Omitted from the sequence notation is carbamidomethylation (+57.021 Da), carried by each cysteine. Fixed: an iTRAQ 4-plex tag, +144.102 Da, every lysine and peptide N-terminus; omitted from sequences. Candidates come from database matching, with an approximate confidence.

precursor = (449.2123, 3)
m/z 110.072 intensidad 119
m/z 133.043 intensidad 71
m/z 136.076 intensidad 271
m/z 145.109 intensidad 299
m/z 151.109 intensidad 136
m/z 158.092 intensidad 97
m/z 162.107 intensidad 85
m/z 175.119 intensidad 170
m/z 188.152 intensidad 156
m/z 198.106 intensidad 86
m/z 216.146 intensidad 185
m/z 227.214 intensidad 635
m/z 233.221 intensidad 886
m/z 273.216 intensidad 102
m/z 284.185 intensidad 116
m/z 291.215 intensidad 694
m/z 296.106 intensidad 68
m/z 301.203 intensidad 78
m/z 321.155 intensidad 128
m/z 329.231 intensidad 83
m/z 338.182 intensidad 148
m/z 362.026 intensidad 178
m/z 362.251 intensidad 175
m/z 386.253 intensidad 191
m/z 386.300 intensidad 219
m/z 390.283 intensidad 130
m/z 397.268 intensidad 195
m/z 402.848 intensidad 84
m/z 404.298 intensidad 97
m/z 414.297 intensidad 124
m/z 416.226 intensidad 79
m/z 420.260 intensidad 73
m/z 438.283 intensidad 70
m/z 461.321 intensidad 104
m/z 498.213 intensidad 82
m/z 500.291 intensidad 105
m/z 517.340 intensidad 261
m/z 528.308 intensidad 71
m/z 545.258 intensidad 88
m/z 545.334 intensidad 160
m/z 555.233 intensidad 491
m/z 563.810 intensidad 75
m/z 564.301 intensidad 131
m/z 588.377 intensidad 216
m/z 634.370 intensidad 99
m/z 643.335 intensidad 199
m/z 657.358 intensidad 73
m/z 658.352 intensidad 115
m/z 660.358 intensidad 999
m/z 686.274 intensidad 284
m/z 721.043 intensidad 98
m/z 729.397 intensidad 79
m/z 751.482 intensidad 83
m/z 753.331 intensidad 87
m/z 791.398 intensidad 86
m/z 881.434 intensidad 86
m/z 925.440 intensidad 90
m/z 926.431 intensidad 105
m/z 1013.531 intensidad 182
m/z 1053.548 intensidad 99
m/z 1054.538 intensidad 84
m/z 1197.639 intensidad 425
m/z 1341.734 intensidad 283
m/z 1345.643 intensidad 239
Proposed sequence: RLMDMGCYR
Probability correct: 0.90
Elemental formula: C52[13C]3H92N17[15N]O15S3
Share of listed intensity explained: 39%
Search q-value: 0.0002
From protein: Small ribosomal subunit protein uS13 (rpsM, Q5F5U9)
Organism: Neisseria gonorrhoeae
Precursor neutral mass: 1344.615 Da
Identified fragments:
imm C(cam): 133.043
imm Y: 136.076
tag ion: 145.109
b1^2: 151.109
y1-17: 158.092
y1: 175.119
a1: 273.216
y2-17: 321.155
y2: 338.182
a2: 386.300
b2-17: 397.268
b2: 414.297
y3: 498.213
a3: 517.340
b3-17: 528.308
b3: 545.334
y4: 555.233
b4-17: 643.335
b4: 660.358
y5: 686.274
b5: 791.398

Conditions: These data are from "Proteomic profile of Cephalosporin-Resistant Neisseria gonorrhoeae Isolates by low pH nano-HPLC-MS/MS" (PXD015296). The sample was prepared from Neisseria gonorrhoeae. Recorded for this sample: material: cells; medium: GC agar; time: 20 h growth; extract: whole-cell lysate, tryptic peptides; itraq channels: reference strain ATCC 49226 (114) and three cephalosporin-resistant clinical isolates (115, 116, 117). The digest was prepared with trypsin. MS used: Q Exactive.